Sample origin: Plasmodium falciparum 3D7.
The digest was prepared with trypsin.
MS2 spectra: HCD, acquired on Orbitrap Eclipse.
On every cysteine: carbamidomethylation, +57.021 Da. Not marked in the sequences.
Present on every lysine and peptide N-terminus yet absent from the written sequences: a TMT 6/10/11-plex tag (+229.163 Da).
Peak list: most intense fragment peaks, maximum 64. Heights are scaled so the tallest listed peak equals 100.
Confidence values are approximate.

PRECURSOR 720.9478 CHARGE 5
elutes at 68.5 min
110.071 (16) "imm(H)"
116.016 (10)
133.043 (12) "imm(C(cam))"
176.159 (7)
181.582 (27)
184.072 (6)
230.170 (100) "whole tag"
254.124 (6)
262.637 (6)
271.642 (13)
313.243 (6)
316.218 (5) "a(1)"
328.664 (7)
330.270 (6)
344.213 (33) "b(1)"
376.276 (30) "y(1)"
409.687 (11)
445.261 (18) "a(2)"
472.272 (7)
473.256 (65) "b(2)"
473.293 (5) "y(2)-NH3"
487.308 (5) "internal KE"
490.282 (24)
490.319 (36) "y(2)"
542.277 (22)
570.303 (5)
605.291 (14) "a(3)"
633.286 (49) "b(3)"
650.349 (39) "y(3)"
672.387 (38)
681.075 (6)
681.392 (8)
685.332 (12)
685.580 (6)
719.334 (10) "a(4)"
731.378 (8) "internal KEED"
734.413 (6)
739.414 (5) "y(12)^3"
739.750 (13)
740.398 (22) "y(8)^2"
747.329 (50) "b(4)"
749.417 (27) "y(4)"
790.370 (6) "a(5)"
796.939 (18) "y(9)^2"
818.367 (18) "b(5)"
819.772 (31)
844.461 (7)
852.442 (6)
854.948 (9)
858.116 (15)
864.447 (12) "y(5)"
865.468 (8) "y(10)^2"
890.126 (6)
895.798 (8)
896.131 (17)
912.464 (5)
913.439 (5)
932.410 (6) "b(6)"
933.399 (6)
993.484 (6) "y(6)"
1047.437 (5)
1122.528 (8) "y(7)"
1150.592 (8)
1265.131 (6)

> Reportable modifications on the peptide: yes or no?
Yes. Modification(s): phosphorylation on S9.

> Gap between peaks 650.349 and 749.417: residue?
The gap equals 99.068 and corresponds to valine (V), which has a residue mass of 99.068.

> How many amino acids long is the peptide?
Its length is 22 residues.

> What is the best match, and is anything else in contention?
- NECNANNGS(ph)DKEHLKEEDVCNK	secure

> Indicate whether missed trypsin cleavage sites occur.
The count is 2, after K11 and K15.